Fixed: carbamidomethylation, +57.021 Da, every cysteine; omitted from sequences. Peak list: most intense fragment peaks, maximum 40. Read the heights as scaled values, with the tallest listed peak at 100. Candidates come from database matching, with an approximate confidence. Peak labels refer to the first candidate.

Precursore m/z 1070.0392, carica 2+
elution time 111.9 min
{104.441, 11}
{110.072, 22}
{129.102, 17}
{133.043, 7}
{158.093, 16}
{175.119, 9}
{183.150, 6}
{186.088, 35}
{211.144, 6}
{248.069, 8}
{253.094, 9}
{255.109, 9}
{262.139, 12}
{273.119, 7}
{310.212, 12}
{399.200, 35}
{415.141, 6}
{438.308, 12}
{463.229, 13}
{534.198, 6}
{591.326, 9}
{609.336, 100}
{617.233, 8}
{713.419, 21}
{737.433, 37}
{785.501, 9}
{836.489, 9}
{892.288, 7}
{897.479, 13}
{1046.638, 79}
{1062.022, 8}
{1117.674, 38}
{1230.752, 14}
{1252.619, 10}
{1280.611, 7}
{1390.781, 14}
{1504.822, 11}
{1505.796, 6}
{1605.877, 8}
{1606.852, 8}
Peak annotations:
m/z 609.34: y5
m/z 1046.64: y9
m/z 1117.67: y10
m/z 737.43: y6
m/z 399.20: y3
m/z 186.09: b2
m/z 110.07: immonium H
m/z 129.10: y1-H2O
m/z 158.09: a2
m/z 1390.78: y12
m/z 1230.75: y11
m/z 463.23: internal PLHD
m/z 310.21: internal PLV
m/z 262.14: y2
m/z 438.31: internal PLVK
m/z 1504.82: y13
m/z 255.11: b3-H2O
m/z 591.33: y5-H2O
m/z 836.49: y7
m/z 253.09: internal HD
m/z 248.07: internal SC
m/z 1605.88: y14
m/z 617.23: b6-H2O
m/z 892.29: b8-NH3
m/z 133.04: immonium C(cam)
m/z 273.12: b3
m/z 211.14: internal PL
m/z 415.14: b4-H2O
m/z 534.20: b5
m/z 183.15: internal PL-CO
Rank 1: NASCTTNCLAPLVKPLHDK - high, 99%
PTMs: only the fixed ones | Formula: C90H151N27O29S2 | Theoretical neutral mass: 2138.0612 Da | Error: +1.2 ppm | Bonds covered: 13 of 18 | From protein: Glyceraldehyde-3-phosphate dehydrogenase (gap, A0ABR4R983) | Species: Bordetella bronchiseptica

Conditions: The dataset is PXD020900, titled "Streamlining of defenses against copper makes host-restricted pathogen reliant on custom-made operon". The sample was prepared from Bordetella bronchiseptica. The study examines how Bordetella species cope with copper excess. Bacteria grown in Stainer-Scholte medium with or without 2 mM CuSO4 were analysed by shotgun proteomics of soluble and insoluble fractions to find copper-induced proteins. Recorded for this sample: material: cells; medium: Stainer-Scholte medium. The peptides come from proteins digested with trypsin. Instrument used: Q Exactive.